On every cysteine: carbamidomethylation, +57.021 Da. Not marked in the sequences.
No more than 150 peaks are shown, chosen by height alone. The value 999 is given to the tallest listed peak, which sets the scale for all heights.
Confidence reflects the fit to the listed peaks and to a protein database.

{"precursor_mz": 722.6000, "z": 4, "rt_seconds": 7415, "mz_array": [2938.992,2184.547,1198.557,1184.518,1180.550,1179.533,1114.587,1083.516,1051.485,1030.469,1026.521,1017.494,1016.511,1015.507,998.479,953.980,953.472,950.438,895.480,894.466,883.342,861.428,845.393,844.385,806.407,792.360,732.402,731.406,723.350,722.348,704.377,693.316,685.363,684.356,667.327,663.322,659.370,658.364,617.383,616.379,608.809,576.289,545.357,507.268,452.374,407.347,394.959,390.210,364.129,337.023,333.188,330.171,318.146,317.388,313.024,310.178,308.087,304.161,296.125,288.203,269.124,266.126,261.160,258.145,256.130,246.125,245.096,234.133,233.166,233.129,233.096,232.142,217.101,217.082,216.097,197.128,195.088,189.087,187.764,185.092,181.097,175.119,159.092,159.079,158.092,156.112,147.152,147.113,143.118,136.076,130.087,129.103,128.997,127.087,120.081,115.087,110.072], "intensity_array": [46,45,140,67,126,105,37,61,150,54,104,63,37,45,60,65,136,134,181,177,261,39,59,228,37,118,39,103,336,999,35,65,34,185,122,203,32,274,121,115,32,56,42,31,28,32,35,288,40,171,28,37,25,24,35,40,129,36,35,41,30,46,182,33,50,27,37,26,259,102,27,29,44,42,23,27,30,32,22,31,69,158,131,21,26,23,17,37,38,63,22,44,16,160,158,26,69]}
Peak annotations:
y1 +R	175.119
y2 +G	232.142
y3 +T	333.188
y4 +G	390.210
y5 +W	576.289
y6 +S	663.322
y7 +E	792.360
y9 +SA	950.438
y10 +T	1051.485
y11 +Q	1179.533
b5	684.356
b8 +PYA	1015.507
b9 +V	1114.587
y1-17	158.092
b2-17	269.124
b5-17	667.327
b8-17	998.479
int GTG	216.097
int AVS	258.145
int AGH	266.126
H immonium	110.072
Y immonium	136.076
W immonium	159.092
b5 iso1	685.363
b8 iso1	1016.511
Top candidate: (+43.01)-KNNRQPYAVSELAGHQTSAESWGTGR (99%)
Chemical formula: C121H187N41O42
Calculated mass: 2886.3757 Da
Precursor mass error: -1.7 ppm
Explained intensity: 26%
Cleavages seen: 13 of 25
From protein: Large ribosomal subunit protein uL4 (RPL4, P36578)
Position in protein: 46-71
Order not shown by the fragments: K1-Q5, P6-A8, S10-H15, S18-A19

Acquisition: The sample material stems from Homo sapiens. Recorded for this sample: strain: HEK293T; material: cells; method: Q Exactive, data-dependent MS/MS. The proteins underwent trypsin digestion. The experiment used HCD for fragmentation.